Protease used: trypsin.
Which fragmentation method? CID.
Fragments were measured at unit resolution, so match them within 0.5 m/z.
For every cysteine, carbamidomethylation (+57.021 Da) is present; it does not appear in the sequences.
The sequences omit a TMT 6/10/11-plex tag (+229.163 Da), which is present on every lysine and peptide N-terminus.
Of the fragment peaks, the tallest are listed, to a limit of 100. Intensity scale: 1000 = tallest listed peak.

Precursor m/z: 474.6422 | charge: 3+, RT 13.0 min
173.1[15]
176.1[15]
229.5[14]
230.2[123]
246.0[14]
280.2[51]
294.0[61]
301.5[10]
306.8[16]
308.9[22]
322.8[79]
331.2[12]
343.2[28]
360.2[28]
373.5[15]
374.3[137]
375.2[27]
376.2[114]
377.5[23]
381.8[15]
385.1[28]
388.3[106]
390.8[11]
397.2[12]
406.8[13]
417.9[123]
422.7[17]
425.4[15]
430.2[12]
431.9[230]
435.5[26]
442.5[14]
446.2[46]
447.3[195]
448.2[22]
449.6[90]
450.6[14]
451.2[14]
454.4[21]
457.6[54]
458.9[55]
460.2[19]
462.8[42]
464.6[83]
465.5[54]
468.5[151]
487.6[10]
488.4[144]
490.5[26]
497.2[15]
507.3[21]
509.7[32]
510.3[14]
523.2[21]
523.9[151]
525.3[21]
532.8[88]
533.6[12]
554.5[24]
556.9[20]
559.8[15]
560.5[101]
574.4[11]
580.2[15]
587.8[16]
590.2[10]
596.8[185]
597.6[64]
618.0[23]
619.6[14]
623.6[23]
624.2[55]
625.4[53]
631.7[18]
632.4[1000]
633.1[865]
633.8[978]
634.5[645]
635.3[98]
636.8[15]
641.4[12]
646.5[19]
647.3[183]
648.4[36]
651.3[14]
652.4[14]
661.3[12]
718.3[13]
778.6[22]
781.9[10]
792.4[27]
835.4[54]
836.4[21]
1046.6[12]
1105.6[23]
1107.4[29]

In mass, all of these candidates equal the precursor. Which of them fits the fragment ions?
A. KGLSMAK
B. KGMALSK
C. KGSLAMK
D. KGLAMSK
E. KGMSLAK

Answer E: KGMSLAK. Matched b and y ions by option: 12 for A, 11 for B, 11 for C, 9 for D and 16 for E.

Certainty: firm, 99%
Peaks accounted for:
322.8  b2 2+
376.2  y1
388.3  b3 2+
431.9  b4 2+
447.3  y2
448.2  y2 isotope
488.4  b5 2+
523.9  b6 2+
560.5  y3
647.3  y4
648.4  y4 isotope
778.6  y5
835.4  y6
836.4  y6 isotope